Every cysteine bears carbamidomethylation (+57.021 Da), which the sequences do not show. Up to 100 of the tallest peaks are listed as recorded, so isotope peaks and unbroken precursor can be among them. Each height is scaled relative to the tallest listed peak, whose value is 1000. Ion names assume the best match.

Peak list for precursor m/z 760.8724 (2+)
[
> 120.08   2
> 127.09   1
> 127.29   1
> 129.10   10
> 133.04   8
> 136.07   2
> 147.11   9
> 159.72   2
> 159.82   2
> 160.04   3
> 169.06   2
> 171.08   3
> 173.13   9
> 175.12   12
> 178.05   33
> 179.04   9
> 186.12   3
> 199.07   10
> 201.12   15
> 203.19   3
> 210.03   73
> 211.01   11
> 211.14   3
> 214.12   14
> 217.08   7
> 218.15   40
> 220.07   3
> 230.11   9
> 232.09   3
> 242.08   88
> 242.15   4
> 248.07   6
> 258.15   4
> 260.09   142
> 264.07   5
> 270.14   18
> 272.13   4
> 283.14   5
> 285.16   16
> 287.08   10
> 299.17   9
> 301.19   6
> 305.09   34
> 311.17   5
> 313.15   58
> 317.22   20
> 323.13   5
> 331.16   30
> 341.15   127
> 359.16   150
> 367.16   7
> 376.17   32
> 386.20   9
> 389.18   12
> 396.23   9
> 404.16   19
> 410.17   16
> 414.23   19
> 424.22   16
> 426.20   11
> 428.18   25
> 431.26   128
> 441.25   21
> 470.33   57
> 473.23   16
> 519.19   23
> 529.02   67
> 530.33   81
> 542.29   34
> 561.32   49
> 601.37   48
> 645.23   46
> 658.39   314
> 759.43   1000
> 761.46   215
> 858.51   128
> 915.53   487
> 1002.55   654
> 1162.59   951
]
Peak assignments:
| m/z | ion |
|---|---|
| 147.11 | y1 |
| 218.15 | y2 |
| 317.22 | y3 |
| 431.26 | y4 |
| 530.33 | y5 |
| 601.37 | y6 |
| 658.39 | y7 |
| 858.51 | y9 |
| 915.53 | y10 |
| 1002.55 | y11 |
| 1162.59 | y12 |
| 260.09 | b2 |
| 359.16 | b3 |
| 519.19 | b4 |
| 129.10 | y1-18 |
| 201.12 | y2-17 |
| 414.23 | y4-17 |
| 242.08 | b2-18 |
| 341.15 | b3-18 |
| 645.23 | b6-18 |
| 232.09 | a2 |
| 331.16 | a3 |
| 186.12 | int(VN-28) |
| 214.12 | int(VN) |
| 220.07 | int(CS-28) |
| 230.11 | int(TGA) |
| 248.07 | int(CS) |
| 258.15 | int(GVT) |
| 285.16 | int(AVN) |
| 287.08 | int(CSG-18) |
| 305.09 | int(CSG) |
| 404.16 | int(VCSG) |
| 133.04 | immonium C(cam) |
Assignment: [+43.0058]-DTVCSGVTGAVNVAK
Estimated confidence: probable, 85%
Other candidates: other (unlikely, 15%)
Mods: carbamylation on the N-terminus
Theoretical neutral mass: 1519.7301 Da
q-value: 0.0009
Taxon: Homo sapiens
Neutral mass: 1519.730 Da
Residues whose order the peaks leave open: D1-T2, V7-T8

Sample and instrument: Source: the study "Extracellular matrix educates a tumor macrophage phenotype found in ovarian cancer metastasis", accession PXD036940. The biological source of the sample is Homo sapiens. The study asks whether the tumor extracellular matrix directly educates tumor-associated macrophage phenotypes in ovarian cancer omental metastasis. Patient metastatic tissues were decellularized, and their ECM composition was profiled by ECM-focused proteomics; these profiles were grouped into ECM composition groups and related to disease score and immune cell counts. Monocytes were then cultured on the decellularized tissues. The sample: clinical group: ovarian cancer metastasis; extract: ECM enrichment, urea solubilization, trypsin digest. Proteins were proteolysed with trypsin. Instrument of acquisition: Q Exactive.